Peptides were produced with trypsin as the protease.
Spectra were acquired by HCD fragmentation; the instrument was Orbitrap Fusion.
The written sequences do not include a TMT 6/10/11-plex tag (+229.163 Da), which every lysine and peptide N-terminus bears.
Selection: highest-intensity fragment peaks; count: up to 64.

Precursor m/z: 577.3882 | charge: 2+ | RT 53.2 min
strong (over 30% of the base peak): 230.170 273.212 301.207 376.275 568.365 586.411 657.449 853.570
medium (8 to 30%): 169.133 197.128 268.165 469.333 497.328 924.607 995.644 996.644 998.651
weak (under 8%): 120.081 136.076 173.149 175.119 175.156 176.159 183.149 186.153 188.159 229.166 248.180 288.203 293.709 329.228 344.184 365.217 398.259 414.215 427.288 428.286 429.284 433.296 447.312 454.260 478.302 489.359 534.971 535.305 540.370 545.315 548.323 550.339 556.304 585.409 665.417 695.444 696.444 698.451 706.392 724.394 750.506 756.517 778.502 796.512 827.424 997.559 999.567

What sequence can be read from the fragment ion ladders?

Precursor at m/z 577.3882 and 2+, hence neutral mass 1152.762 Da.

y-ion ladder, read starting at the C-terminus, from H2O plus a proton (19.018):
y1 376.275: +357.257 = K(+229.16)
y2 489.359: +113.084 = L/I
y3 586.411: +97.052 = P
y4 657.449: +71.038 = A
y5 756.517: +99.068 = V
y6 853.570: +97.053 = P
Spacing between the final y ion and MH+: 300.20 = A with the terminal +229.16

b ladder, starting at 1.007 for a proton, read from the N-terminus:
b1 301.207: +300.200 = A with the terminal +229.16
b2 398.259: +97.052 = P
b3 497.328: +99.069 = V
b4 568.365: +71.037 = A
b5 665.417: +97.052 = P
b6 778.502: +113.085 = L/I
Whole peptide (MH+, less water) minus the last b ion: 357.26 = K(+229.16)

The match is APVAPIK (calculated mass 1152.764 Da). These steps cannot tell L from I.

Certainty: high, 99%
Marked peaks: 169.133 int. PV-CO, 197.128 int. PV, 230.170 tag ion, 268.165 int. PVA, 273.212 a1, 301.207 b1, 329.228 y4^2, 365.217 int. PVAP, 376.275 y1, 398.259 b2, 427.288 y6^2, 469.333 a3, 478.302 int. PVAPI, 489.359 y2, 497.328 b3, 540.370 a4, 568.365 b4, 586.411 y3, 657.449 y4, 665.417 b5, 750.506 a6, 756.517 y5, 778.502 b6, 853.570 y6